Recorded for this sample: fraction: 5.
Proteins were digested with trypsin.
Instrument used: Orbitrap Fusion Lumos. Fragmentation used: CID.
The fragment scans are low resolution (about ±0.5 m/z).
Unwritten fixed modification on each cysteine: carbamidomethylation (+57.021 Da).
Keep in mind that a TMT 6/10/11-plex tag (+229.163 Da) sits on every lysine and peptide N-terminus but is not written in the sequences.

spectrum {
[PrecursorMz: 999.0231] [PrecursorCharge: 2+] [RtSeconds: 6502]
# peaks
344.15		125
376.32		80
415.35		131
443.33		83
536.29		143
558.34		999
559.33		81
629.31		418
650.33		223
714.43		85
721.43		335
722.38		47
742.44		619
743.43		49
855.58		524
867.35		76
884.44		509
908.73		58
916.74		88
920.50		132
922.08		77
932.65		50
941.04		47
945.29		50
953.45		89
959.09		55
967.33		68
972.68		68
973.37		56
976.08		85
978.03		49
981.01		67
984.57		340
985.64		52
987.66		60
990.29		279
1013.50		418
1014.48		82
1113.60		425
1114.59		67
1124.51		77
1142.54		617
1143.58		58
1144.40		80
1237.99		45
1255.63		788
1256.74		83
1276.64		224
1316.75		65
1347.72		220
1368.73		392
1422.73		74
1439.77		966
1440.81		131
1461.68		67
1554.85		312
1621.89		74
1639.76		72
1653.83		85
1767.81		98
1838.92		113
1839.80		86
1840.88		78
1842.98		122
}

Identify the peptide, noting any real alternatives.
1) NVDAILEEYANCK - 0.99

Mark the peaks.
m/z 344.15: b1
m/z 376.32: y1
m/z 415.35: a2
m/z 443.33: b2
m/z 536.29: y2
m/z 558.34: b3
m/z 559.33: b3 iso1
m/z 629.31: b4
m/z 650.33: y3
m/z 714.43: a5
m/z 721.43: y4
m/z 722.38: y4 iso1
m/z 742.44: b5
m/z 743.43: b5 iso1
m/z 855.58: b6
m/z 867.35: y5-NH3
m/z 884.44: y5
m/z 984.57: b7
m/z 985.64: b7 iso1
m/z 990.29: precursor-H2O++
m/z 1013.50: y6
m/z 1014.48: y6 iso1
m/z 1113.60: b8
m/z 1114.59: b8 iso1
m/z 1124.51: y7-H2O
m/z 1142.54: y7
m/z 1143.58: y7 iso1
m/z 1255.63: y8
m/z 1256.74: y8 iso1
m/z 1276.64: b9
m/z 1347.72: b10
m/z 1368.73: y9
m/z 1422.73: y10-NH3
m/z 1439.77: y10
m/z 1440.81: y10 iso1
m/z 1461.68: b11
m/z 1554.85: y11
m/z 1621.89: b12
m/z 1653.83: y12

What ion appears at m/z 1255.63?
The ion y8 gives the peak at m/z 1255.63; it corresponds to the last 8 residues (LEEYANCK), charge 1+.

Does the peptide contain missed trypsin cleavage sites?
None present.